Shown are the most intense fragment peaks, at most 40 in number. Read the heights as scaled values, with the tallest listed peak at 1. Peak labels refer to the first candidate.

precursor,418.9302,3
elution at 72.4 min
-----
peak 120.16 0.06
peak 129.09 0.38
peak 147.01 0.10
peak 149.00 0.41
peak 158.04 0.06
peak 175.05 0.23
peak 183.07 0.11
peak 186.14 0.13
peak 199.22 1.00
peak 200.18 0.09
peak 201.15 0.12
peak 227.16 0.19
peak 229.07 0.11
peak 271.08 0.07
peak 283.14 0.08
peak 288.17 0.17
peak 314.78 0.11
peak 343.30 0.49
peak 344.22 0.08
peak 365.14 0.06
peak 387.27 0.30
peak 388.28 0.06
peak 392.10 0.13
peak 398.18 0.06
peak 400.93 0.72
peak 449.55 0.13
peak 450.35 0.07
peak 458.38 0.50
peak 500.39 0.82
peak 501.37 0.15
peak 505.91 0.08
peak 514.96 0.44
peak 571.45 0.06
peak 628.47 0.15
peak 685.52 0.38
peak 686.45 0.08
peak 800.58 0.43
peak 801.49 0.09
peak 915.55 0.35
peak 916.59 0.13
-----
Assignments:
158.04: y1-NH3
175.05: y1
199.22: a2
227.16: b2
288.17: y2
314.78: y5²⁺
343.30: y6²⁺
387.27: y3
388.28: y3 M+1
400.93: y7²⁺
458.38: y8²⁺
500.39: y4
501.37: y4 M+1
505.91: y9-H2O²⁺
514.96: y9²⁺
571.45: y10²⁺
628.47: y5
685.52: y6
686.45: y6 M+1
800.58: y7
801.49: y7 M+1
915.55: y8
916.59: y8 M+1
Leading candidate: LLLDDGKLVLR
Confidence in the match: high, 99%
Theoretical neutral mass: 1253.7707 Da
Cleavages seen: 10 of 10
Order not shown by the fragments: none

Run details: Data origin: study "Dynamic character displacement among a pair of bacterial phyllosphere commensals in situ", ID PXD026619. The study's record names Rhizobium sp. Leaf68 and Sphingomonas sp. Leaf257. Protease for the digest: trypsin. Fragmentation by HCD; spectra measured on Orbitrap Fusion. Expect fragment mass errors of up to 0.5 m/z.